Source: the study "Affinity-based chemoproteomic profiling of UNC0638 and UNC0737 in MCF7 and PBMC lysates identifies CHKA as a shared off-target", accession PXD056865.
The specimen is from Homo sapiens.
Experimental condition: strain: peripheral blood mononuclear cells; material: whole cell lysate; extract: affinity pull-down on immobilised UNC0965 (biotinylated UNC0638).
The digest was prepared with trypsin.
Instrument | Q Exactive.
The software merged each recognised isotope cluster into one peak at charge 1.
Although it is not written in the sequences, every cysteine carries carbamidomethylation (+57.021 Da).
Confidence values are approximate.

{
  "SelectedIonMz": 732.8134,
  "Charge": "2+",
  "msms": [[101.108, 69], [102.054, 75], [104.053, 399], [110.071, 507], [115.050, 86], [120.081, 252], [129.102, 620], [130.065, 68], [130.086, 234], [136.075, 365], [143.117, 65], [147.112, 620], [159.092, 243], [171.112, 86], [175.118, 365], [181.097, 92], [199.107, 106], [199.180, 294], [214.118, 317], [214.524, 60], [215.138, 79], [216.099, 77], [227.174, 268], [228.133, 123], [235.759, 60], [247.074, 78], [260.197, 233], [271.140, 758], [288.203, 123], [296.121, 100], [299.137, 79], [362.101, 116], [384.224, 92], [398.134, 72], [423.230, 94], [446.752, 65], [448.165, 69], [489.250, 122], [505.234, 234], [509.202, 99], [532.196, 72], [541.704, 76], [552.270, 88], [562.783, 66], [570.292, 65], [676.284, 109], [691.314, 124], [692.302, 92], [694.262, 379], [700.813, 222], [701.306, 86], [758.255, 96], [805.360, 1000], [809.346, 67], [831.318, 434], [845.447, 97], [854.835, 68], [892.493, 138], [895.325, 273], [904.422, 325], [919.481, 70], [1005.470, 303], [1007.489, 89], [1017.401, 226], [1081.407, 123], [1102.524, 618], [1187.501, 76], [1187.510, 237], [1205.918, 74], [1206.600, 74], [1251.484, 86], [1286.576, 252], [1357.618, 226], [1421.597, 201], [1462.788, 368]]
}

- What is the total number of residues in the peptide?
  12 amino acid residues.

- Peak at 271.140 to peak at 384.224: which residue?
  The match is leucine or isoleucine (L/I): gap 113.084, residue mass 113.084.

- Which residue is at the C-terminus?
  The residue is lysine (K).

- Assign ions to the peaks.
  147.112 is y1 +K | 758.255 is y6 | 895.325 is y7 +H | 448.165 is y7++ | 1081.407 is y8 +W | 1251.484 is y10 +GI | 115.050 is b1 +[Carbamyl]-A | 214.118 is b2 +V | 271.140 is b3 +G | 384.224 is b4 +I | 570.292 is b5 +W | 129.102 is y1-H2O | 130.086 is y1-NH3 | 694.262 is y6-CH4SO | 831.318 is y7-CH4SO | 1017.401 is y8-CH4SO | 532.196 is y8-H2O++ | 1187.510 is y10-CH4SO | 1286.576 is y11-CH4SO | 700.813 is precursor-CH4SO++ | 101.108 is imm(K) | 104.053 is imm(M) | 110.071 is imm(H) | 159.092 is imm(W)

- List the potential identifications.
  * [Carbamyl]-AVGIWHCGSCM[Oxidation]K (85%)
* something unlisted (15%)

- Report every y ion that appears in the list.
  y1, y6, y7, y8 and y10.